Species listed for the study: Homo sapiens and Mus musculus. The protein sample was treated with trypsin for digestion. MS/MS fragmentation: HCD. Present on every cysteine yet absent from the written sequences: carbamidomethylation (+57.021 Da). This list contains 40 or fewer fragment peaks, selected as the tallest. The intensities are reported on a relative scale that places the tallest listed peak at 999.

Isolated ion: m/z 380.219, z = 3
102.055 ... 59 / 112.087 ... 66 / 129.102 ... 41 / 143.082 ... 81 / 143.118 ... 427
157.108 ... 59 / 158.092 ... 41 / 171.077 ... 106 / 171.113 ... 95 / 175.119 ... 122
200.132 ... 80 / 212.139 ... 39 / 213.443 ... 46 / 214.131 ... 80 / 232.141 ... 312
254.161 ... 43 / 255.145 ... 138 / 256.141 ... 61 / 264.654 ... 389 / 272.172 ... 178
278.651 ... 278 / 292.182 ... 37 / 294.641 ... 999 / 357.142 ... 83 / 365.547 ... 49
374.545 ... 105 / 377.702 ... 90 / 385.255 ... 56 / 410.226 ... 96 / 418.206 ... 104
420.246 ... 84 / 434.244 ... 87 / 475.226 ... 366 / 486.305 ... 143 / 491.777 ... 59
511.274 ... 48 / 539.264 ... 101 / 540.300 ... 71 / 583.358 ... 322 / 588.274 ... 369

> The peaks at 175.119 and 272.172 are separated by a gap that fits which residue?
Gap: 97.053 | Match: proline (P) | Residue mass: 97.053

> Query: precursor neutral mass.
Computed: 1137.635 Da. Method: (m/z − 1.00728) × 3.

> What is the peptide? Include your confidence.
RRNEPTLPR
Reliability: very strong, 99%
Competing matches: none found

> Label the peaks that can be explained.
102.06 [imm(E)], 112.09 [imm(R-NH3)], 157.11 [b2^2], 158.09 [y1-NH3], 175.12 [y1], 214.13 [b3^2], 254.16 [y2-H2O], 255.15 [y2-NH3], 272.17 [y2], 278.65 [b4^2], 292.18 [y5^2], 374.55 [prec-NH3^3], 377.70 [b6^2], 385.26 [y3], 410.23 [b3-NH3], 434.24 [b7^2], 486.31 [y4], 491.78 [y8^2], 539.26 [b4-NH3], 583.36 [y5]

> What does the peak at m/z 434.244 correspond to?
The identity of the m/z 434.244 peak is b7^2: the first 7 residues (RRNEPTL), charge 2+.

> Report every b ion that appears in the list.
b2, b3, b4, b6 and b7.

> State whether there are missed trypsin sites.
2; cleavage was missed after R1 and R2.

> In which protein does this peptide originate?
Rho GTPase-activating protein 36 (ARHGAP36, Q6ZRI8, Homo sapiens), residues 169 to 177; number of other genes with the same peptide: 1.